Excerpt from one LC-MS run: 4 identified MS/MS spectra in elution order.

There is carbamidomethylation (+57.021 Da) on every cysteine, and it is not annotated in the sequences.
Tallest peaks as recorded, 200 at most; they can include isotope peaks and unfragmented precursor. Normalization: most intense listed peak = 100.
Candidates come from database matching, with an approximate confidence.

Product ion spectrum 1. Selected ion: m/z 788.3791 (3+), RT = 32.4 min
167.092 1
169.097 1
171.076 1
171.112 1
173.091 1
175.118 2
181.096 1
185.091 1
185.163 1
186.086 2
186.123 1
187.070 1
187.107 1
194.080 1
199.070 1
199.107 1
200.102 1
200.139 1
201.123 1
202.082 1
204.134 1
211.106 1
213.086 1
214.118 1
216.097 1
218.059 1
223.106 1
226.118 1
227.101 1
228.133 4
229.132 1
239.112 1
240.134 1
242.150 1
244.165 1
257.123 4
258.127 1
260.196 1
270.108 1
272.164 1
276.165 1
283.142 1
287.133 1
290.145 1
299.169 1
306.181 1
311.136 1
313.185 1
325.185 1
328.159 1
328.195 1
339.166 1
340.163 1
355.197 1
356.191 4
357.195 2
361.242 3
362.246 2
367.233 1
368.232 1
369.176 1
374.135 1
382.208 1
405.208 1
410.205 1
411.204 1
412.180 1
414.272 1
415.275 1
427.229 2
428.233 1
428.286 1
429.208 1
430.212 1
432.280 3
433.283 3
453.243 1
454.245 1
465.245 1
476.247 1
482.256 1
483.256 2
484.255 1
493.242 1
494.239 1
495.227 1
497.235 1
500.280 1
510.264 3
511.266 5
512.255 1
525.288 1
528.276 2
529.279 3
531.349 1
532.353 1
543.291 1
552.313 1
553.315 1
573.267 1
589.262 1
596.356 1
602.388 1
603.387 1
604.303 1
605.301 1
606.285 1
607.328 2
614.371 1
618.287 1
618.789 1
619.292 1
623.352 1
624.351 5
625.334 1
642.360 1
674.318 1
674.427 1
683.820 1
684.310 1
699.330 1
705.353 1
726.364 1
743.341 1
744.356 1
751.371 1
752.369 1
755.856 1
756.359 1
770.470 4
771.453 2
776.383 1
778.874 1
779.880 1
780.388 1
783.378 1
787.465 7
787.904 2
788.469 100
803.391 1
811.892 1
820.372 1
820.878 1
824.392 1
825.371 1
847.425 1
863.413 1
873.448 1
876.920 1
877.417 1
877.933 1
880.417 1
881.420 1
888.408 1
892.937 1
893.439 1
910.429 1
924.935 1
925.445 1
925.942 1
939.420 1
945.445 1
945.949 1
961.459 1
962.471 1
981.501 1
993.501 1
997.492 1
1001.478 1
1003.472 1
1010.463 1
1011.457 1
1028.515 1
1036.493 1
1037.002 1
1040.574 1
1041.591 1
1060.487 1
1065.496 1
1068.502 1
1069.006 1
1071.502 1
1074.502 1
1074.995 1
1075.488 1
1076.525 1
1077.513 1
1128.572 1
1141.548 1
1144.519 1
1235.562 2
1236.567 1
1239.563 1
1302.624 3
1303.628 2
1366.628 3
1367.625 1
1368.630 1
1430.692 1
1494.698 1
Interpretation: VQASEPEKQPEM[+15.9949]LEFQAETR
Confidence in the match: 0.99
Theoretical neutral mass: 2362.1111 Da
Backbone bonds with an ion: 14 of 19
Species: Phaeodactylum tricornutum
Assigned peaks: y1 = 175.118 | y2 = 276.165 | y3 = 405.208 | y4 = 476.247 | y5 = 604.303 | y6 = 751.371 | y7 = 880.417 | y8 = 993.501 | y11 = 1366.628 | y11++ = 683.820 | y12 = 1494.698 | y13++ = 811.892 | y15++ = 924.935 | y18++ = 1068.502 | b2 = 228.133 | b3 = 299.169 | b9 = 997.492 | y11-CH4SO = 1302.624 | y12-CH4SO = 1430.692 | y13-NH3++ = 803.391 | y15-CH4SO++ = 892.937 | y18-CH4SO++ = 1036.493 | b2-NH3 = 211.106 | b4-NH3 = 369.176 | b5-H2O = 497.235 | b10-H2O = 1076.525 | b10-NH3 = 1077.513 | a2 = 200.139 | y6 13C = 752.369 | y7 13C = 881.420 | y15++ 13C = 925.445 | y15++ 13C2 = 925.942 | y18-CH4SO++ 13C = 1037.002 | y18++ 13C = 1069.006 | y11-CH4SO 13C = 1303.628 | y11 13C = 1367.625 | y11 13C2 = 1368.630

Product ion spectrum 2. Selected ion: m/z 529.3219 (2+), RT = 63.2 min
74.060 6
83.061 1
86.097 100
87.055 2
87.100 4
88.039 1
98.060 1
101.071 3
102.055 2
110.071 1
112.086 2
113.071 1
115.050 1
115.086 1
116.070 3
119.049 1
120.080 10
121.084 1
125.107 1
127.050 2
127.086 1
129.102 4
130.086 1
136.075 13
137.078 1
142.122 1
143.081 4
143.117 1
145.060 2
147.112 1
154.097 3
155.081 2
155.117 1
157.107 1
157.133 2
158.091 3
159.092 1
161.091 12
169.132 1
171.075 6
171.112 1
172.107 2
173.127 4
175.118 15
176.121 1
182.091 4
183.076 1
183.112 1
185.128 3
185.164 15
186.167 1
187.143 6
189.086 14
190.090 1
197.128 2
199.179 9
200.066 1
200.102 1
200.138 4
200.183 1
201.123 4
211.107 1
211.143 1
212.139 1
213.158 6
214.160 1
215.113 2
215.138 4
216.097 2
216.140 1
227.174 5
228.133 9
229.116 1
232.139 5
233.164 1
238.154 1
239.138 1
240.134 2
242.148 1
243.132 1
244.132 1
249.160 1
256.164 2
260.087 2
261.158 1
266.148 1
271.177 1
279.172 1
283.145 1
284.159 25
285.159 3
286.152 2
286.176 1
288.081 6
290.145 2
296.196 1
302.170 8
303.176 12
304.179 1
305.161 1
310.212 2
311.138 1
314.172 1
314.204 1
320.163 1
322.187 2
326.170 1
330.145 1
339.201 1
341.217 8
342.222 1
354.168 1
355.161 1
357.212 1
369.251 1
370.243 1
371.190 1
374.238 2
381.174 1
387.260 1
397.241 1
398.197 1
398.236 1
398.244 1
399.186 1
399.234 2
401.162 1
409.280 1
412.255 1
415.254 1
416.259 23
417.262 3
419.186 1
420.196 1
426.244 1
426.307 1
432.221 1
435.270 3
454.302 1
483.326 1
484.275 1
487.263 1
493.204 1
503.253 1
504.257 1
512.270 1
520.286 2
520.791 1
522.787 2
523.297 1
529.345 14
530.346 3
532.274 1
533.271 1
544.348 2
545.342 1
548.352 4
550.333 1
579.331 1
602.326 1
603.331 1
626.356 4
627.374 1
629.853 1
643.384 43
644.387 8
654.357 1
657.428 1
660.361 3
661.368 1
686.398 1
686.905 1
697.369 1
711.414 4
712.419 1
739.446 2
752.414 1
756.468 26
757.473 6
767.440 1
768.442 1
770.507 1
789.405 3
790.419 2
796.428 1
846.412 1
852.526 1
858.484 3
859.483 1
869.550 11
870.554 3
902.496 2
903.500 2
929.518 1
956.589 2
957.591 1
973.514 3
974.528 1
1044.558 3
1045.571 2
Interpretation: TSLLNILAGR
Confidence in the match: 0.99
Theoretical neutral mass: 1056.6291 Da
Backbone bonds with an ion: 8 of 9
Assigned peaks: y1 = 175.118 | y2 = 232.139 | y3 = 303.176 | y4 = 416.259 | y6 = 643.384 | y7 = 756.468 | y8 = 869.550 | y9 = 956.589 | b2 = 189.086 | b3 = 302.170 | b4 = 415.254 | y1-H2O = 157.107 | y1-NH3 = 158.091 | y2-NH3 = 215.113 | y3-NH3 = 286.152 | y4-NH3 = 399.234 | y6-NH3 = 626.356 | y7-NH3 = 739.446 | y8-NH3 = 852.526 | b2-H2O = 171.075 | b3-H2O = 284.159 | b4-H2O = 397.241 | b5-NH3 = 512.270 | a1 = 74.060 | a2 = 161.091 | a4 = 387.260 | int LA-CO = 157.133 | int SL-CO = 173.127 | int SL-H2O = 183.112 | int LA = 185.128 | int LL-CO = 199.179 | int LN-CO = 200.138 | int SL = 201.123 | int LL = 227.174 | int LN = 228.133 | int LAG = 242.148 | int SLL-H2O = 296.196 | int SLL = 314.204 | int LLN = 341.217 | int NILA = 412.255 | int LLNI = 454.302 | Imm-L/I = 86.097 | Imm-N = 87.055 | Imm-R-NH3 = 112.086 | Imm-L/I 13C = 87.100 | y1 13C = 176.121 | b2 13C = 190.090 | y3 13C = 304.179 | int LLN 13C = 342.222 | y4 13C = 417.262 | y6 13C = 644.387 | y7 13C = 757.473 | y8 13C = 870.554 | y9 13C = 957.591
Probable co-eluting peptide: QAFYLIFR (2+), giving b2 = 200.102 | y2 = 322.187 | y3 = 435.270 | y4 = 548.352 | y5 = 711.414 | y6 = 858.484 | y7 = 929.518

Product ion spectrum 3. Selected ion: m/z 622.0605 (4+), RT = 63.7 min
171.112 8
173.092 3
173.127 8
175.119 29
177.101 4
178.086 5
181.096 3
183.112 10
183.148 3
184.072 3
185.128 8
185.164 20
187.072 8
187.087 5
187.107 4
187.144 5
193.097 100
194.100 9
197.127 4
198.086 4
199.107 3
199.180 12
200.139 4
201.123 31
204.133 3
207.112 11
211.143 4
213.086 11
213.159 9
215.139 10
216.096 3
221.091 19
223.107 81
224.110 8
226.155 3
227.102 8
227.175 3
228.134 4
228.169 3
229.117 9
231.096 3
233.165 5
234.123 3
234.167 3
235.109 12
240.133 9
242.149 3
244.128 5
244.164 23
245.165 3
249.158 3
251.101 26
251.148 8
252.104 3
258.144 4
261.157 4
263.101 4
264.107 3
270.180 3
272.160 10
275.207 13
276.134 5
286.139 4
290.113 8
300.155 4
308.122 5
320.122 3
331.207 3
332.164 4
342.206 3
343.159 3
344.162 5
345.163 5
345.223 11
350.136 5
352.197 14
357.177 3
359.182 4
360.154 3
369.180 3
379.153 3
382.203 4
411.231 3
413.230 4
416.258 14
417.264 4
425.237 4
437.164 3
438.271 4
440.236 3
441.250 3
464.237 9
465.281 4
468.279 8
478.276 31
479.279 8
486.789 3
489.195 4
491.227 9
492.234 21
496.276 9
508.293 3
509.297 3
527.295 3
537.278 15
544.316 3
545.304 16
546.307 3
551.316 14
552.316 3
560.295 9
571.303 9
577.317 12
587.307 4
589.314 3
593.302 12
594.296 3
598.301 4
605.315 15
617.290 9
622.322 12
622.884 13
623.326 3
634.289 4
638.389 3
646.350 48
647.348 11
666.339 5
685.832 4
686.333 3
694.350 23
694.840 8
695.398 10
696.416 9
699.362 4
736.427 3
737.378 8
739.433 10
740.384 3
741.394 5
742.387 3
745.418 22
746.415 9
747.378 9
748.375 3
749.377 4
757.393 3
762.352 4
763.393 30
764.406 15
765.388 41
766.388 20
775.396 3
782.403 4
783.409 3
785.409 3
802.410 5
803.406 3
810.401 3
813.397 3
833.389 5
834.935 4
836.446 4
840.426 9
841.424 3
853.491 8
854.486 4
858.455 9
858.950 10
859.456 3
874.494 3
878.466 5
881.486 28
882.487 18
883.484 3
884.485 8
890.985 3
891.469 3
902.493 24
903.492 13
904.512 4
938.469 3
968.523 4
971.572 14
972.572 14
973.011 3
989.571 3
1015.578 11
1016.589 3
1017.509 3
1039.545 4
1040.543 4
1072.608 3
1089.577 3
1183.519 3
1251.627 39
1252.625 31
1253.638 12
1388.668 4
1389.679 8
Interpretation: GYSYADIITIHPDYLPDFEKK
Confidence in the match: 0.99
Theoretical neutral mass: 2484.2213 Da
Backbone bonds with an ion: 10 of 20
Species: Phaeodactylum tricornutum
Assigned peaks: y2 = 275.207 | y4 = 551.316 | y5 = 666.339 | y6 = 763.393 | y6++ = 382.203 | y8 = 1039.545 | y10 = 1251.627 | y11 = 1388.668 | y11++ = 694.840 | y14++ = 858.455 | b2 = 221.091 | b3 = 308.122 | y11-H2O++ = 685.832 | y12-H2O++ = 742.387 | b3-H2O = 290.113 | a2 = 193.097 | int ADI = 300.155 | int TIH = 352.197 | int PDF = 360.154 | int SYAD = 437.164 | int ITIH = 465.281 | int PDFE = 489.195 | int PDFEK = 617.290 | a2 13C = 194.100 | y4 13C = 552.316 | y11-H2O++ 13C = 686.333 | y14++ 13C = 858.950 | y14++ 13C2 = 859.456 | y8 13C = 1040.543 | y10 13C = 1252.625 | y10 13C2 = 1253.638

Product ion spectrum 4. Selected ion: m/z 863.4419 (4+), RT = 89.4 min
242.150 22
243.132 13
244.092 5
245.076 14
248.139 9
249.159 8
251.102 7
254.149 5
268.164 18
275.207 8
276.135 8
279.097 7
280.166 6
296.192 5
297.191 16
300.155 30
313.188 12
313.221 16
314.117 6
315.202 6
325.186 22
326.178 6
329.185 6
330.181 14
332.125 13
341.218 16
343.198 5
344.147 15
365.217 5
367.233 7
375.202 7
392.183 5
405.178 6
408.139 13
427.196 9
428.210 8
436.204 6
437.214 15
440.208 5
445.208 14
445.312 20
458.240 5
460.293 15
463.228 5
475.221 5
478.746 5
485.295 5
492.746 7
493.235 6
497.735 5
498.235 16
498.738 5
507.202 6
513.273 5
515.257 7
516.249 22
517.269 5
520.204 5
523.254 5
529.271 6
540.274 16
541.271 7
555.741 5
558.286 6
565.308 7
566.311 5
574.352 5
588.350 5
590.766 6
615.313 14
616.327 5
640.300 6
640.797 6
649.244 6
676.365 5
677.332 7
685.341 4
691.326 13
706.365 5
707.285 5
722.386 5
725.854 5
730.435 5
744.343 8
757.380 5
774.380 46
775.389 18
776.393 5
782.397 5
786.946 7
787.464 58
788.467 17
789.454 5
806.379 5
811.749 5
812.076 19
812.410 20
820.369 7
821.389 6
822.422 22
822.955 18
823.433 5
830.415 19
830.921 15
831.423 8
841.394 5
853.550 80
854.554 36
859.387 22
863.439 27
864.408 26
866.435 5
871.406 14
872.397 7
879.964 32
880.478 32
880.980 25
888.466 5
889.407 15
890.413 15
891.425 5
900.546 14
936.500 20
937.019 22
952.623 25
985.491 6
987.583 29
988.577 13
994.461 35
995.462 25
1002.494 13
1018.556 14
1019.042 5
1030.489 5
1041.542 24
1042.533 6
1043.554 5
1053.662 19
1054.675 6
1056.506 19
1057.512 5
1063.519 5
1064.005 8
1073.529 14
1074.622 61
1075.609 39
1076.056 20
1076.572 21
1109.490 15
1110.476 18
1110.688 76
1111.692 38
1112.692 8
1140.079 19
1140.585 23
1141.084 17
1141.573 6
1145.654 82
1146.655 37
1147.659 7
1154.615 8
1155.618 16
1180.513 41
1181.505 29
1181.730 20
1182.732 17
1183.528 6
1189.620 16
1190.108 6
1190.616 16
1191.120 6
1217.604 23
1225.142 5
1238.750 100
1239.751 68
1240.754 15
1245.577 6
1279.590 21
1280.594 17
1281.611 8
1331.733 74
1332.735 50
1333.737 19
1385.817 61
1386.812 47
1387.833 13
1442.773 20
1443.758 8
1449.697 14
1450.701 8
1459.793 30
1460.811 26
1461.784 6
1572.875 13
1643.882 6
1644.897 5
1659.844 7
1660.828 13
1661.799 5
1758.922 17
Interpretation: GATINTPSM[+15.9949]LAVEDYIDALQWASSIGGVEGLKK
Confidence in the match: 0.99
Theoretical neutral mass: 3449.7388 Da
Backbone bonds with an ion: 22 of 32
Species: Phaeodactylum tricornutum
Assigned peaks: y2 = 275.207 | y4 = 445.312 | y5 = 574.352 | y7 = 730.435 | y8 = 787.464 | y9 = 900.546 | y10 = 987.583 | y11 = 1074.622 | y12 = 1145.654 | y13 = 1331.733 | y14 = 1459.793 | y15 = 1572.875 | y15++ = 786.946 | y16 = 1643.882 | y17 = 1758.922 | y17++ = 879.964 | y18++ = 936.500 | y21++ = 1140.079 | y22++ = 1189.620 | y23++ = 1225.142 | y31++++ = 831.423 | b4 = 343.198 | b6 = 558.286 | b9 = 889.407 | b10 = 1002.494 | b11 = 1073.529 | y10-H2O++ = 485.295 | y14-NH3 = 1442.773 | b4-H2O = 325.186 | b5-NH3 = 440.208 | b6-H2O = 540.274 | b6-NH3 = 541.271 | b9-H2O = 871.406 | b9-NH3 = 872.397 | b11-NH3 = 1056.506 | a4 = 315.202 | p++++ = 863.439 | int AVE = 300.155 | int ALQ = 313.188 | int PSM[+15.9949]-H2O = 314.117 | int PSM[+15.9949] = 332.125 | int VED = 344.147 | int DYI = 392.183 | int EDY = 408.139 | int PSM[+15.9949]L = 445.208 | int PSM[+15.9949]LA = 516.249 | int PSM[+15.9949]LAV = 615.313 | y8 13C = 788.467 | b9 13C = 890.413 | y10 13C = 988.577 | b11-NH3 13C = 1057.512 | y21++ 13C = 1140.585 | y21++ 13C2 = 1141.084 | y12 13C = 1146.655 | y12 13C2 = 1147.659 | y13 13C = 1332.735 | y13 13C2 = 1333.737 | y16 13C = 1644.897

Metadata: Sample origin: Phaeodactylum tricornutum. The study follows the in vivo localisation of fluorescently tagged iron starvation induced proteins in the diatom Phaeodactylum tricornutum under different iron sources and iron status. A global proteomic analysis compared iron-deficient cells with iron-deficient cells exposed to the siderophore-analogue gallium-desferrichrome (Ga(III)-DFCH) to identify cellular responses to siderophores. Conditions of this sample: material: cells. The proteins had been digested by trypsin. The data come from Q Exactive Plus.